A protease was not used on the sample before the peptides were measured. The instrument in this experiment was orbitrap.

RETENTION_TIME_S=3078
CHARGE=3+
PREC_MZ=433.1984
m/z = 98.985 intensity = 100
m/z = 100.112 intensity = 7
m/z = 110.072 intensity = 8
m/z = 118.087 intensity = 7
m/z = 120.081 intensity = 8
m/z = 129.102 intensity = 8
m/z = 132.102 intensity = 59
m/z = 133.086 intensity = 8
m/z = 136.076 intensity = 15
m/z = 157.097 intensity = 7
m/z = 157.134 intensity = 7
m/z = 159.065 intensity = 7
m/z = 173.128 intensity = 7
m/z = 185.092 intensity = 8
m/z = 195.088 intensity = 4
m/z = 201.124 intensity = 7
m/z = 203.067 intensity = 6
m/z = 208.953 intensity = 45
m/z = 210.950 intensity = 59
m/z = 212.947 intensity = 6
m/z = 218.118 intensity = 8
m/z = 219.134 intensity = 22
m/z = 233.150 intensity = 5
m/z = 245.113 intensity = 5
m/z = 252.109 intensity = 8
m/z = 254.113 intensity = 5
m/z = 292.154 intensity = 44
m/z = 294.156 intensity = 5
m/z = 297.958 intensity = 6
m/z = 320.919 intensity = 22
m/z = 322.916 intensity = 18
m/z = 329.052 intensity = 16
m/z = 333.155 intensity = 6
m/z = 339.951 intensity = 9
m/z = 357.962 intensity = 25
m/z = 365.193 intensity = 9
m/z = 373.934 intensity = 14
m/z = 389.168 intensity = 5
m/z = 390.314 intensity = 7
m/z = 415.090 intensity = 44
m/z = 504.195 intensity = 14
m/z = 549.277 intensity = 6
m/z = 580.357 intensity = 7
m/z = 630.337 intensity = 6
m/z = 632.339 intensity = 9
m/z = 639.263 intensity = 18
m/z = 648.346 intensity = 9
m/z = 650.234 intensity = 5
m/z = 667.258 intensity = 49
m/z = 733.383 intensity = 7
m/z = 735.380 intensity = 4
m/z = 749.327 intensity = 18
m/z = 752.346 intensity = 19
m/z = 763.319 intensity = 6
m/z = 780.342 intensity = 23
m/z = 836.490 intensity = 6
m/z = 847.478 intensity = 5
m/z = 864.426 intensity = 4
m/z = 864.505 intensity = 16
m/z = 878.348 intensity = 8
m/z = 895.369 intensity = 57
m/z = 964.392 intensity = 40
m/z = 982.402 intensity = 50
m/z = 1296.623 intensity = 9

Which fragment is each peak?
y1 (132.102); y2 (219.134); b2 (252.109); b3 (389.168); b3 2+ (195.088); b4 (504.195); b5 (667.258); b6 (780.342); b7 (895.369); b8 (982.402); y2-H2O (201.124); b5-NH3 (650.234); b6-NH3 (763.319); b7-NH3 (878.348); b8-H2O (964.392); a5 (639.263); a6 (752.346); immonium H (110.072); immonium Y (136.076)

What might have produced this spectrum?
NHHDYIDSPSL (confidence 99%)

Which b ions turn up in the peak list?
b2, b3, b4, b5, b6, b7 and b8.

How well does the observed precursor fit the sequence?
-0.1 ppm, based on a calculated m/z of 433.1984.